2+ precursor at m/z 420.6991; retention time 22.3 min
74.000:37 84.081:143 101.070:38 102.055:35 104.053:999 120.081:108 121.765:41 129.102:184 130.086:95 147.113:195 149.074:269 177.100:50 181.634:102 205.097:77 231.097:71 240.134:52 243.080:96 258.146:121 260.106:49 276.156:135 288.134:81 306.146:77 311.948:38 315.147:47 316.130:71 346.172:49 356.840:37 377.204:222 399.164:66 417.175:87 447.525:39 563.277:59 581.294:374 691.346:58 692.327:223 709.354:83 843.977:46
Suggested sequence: MQGFTEK (confidence 0.98)
Chemical formula: C36H57N9O12S
Precursor mass error: -1.3 ppm
Bond coverage: 5 of 6
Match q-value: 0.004
Measured neutral mass: 839.384 Da
Residues whose order the peaks leave open: G3-F4
What each peak is: 147.113 (y1), 276.156 (y2), 377.204 (y3), 581.294 (y5), 709.354 (y6), 260.106 (b2), 129.102 (y1-H2O), 130.086 (y1-NH3), 258.146 (y2-H2O), 691.346 (y6-H2O), 692.327 (y6-NH3), 346.172 (y6-H2O^2), 243.080 (b2-NH3), 205.097 (int(GF)), 231.097 (int(TE)), 288.134 (int(GFT-H2O)), 306.146 (int(GFT)), 84.081 (K-NH3 immonium), 101.070 (Q immonium), 102.055 (E immonium), 104.053 (M immonium), 120.081 (F immonium)

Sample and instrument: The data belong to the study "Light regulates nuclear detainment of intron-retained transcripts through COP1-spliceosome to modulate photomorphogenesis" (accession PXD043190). Organism: Arabidopsis thaliana. Proteins were proteolysed with trypsin. Instrument: Orbitrap Fusion; fragmentation: HCD.